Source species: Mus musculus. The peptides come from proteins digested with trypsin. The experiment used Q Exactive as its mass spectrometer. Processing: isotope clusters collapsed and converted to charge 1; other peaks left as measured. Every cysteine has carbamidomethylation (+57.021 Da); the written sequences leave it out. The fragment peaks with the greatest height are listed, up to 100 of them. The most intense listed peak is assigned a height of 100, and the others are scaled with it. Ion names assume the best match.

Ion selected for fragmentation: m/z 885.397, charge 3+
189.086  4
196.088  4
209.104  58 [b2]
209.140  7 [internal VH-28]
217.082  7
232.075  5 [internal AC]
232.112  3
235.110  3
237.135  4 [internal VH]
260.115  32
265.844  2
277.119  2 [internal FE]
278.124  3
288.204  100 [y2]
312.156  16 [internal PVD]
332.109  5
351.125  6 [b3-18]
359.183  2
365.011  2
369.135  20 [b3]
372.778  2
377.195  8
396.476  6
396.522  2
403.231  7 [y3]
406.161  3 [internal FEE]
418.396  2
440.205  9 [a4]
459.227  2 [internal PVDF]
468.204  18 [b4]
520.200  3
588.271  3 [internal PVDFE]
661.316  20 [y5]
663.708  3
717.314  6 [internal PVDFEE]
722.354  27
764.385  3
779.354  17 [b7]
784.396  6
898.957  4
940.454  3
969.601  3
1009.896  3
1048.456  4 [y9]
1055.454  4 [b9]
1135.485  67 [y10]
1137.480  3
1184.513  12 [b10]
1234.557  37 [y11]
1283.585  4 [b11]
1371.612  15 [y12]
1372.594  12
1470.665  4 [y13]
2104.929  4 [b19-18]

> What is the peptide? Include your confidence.
#1 HACVPVDFEEVHVSSNADEEDIR (0.99)

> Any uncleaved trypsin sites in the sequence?
No, none.

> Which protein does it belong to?
Isocitrate dehydrogenase [NAD] subunit gamma 1, mitochondrial (Idh3g, P70404), residues 79 to 101.